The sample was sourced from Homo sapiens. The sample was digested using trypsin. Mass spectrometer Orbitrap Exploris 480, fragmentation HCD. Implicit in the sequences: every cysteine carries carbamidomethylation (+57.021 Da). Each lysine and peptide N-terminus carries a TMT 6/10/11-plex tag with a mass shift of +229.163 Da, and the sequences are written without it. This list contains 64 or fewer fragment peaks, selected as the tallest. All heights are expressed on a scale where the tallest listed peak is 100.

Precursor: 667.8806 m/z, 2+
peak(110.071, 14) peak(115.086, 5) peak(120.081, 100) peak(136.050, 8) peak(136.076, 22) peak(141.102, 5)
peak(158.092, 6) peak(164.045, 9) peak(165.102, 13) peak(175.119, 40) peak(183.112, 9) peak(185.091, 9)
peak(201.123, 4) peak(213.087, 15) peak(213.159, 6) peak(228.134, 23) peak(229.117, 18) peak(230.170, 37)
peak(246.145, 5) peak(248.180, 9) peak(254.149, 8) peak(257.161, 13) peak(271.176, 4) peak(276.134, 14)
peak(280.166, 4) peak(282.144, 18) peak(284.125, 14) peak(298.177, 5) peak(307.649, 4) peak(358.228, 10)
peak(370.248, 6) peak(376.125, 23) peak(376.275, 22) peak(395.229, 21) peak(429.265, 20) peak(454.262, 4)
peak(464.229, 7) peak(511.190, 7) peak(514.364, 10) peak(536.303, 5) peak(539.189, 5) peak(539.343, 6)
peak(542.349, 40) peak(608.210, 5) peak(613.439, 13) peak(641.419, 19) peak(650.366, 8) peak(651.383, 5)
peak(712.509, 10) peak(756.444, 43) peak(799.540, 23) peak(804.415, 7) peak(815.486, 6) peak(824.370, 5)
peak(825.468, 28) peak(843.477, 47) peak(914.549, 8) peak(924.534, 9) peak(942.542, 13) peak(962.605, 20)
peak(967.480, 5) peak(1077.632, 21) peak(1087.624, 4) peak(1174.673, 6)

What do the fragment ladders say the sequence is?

Precursor neutral mass is 1333.747 Da (m/z 667.8806, charge state 2+).

The b series goes from the N-terminus, and its starting value is a proton (1.007):
b1 358.228: +357.221 = Q with the terminal +229.16
b2 429.265: +71.037 = A
b3 542.349: +113.084 = L/I
b4 641.419: +99.070 = V
b5 756.444: +115.025 = D
b6 843.477: +87.033 = S
b7 942.542: +99.065 = V
The last b ion falls 374.20 short of MH+ minus water, which corresponds to a gap of unknown composition

Putting the steps together: QALVDSV<374.20>. This is not a full sequence. Any L could be I.

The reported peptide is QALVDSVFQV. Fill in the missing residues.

374.20 Da is FQV, whose residues add up to 374.195.
Total: 1333.744 Da calculated, 1333.747 Da from the precursor.

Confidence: 99%
Identified fragments:
246.145,y2
358.228,b1
429.265,b2
542.349,b3
641.419,b4
756.444,b5
843.477,b6
942.542,b7
228.134,y2-H2O
229.117,y2-NH3
825.468,b6-H2O
924.534,b7-H2O
815.486,a6
914.549,a7
120.081,imm(F)
230.170,tag ion